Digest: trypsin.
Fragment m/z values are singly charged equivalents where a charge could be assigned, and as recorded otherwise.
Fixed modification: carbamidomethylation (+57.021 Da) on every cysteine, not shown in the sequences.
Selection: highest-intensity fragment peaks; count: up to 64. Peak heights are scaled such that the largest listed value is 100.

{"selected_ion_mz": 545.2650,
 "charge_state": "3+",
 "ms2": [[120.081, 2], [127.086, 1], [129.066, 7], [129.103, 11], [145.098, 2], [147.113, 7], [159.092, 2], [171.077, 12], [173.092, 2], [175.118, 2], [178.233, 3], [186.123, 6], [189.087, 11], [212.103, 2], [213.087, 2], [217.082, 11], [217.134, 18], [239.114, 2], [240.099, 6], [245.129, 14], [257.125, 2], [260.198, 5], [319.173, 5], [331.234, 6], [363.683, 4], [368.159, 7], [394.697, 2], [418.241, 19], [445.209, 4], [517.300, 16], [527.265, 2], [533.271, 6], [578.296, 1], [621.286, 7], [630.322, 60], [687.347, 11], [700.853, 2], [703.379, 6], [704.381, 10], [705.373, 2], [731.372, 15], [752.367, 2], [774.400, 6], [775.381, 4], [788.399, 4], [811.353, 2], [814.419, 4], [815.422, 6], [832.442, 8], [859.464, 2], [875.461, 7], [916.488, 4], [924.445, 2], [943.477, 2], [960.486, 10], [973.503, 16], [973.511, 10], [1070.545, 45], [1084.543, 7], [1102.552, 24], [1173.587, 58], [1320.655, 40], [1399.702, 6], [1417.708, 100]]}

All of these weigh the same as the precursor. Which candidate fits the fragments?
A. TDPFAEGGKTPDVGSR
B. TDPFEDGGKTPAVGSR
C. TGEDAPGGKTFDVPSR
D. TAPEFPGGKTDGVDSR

Select A (TDPFAEGGKTPDVGSR).

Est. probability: 99%
Fragment ions:
imm F 120.081
y1 175.118
int GK 186.123
a2 189.087
int DP 213.087
b2 217.082
int PF-CO 217.134
int PF 245.129
y3 319.173
y4 418.241
int PFAE 445.209
y5 533.271
y12-H2O++ 578.296
y6 630.322
y14-NH3++ 700.853
y7 731.372
y8 859.464
y9 916.488
y10 973.503
y11-H2O 1084.543
y11 1102.552
y12 1173.587
y13 1320.655
y14-H2O 1399.702
y14 1417.708